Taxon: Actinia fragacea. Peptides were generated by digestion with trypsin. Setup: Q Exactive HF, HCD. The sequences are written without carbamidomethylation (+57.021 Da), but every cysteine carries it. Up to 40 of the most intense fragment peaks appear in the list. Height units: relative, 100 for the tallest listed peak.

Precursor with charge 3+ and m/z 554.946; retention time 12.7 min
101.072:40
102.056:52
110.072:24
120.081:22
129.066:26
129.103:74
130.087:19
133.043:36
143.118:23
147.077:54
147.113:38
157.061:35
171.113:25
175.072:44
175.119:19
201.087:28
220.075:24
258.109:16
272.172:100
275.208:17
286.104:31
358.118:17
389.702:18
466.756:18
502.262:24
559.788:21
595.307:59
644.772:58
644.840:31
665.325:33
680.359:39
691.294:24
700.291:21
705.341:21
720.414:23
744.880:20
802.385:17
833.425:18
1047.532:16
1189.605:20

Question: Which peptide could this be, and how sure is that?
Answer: SSEAVAADVKDEGEKK 0.99

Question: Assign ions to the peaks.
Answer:
immonium E 102.056
y1-H2O+ 129.103
y1-NH3+ 130.087
int(AV-CO) 143.118
a2+ 147.077
y1+ 147.113
b2-H2O+ 157.061
int(AV) 171.113
b2+ 175.072
int(EA) 201.087
int(AAD) 258.109
y2+ 275.208
b3-H2O+ 286.104
y8++ 466.756
y10++ 559.788
y11++ 595.307
y12++ 644.840
y13++ 680.359
y6+ 705.341
y14++ 744.880
y9+ 1047.532
y11+ 1189.605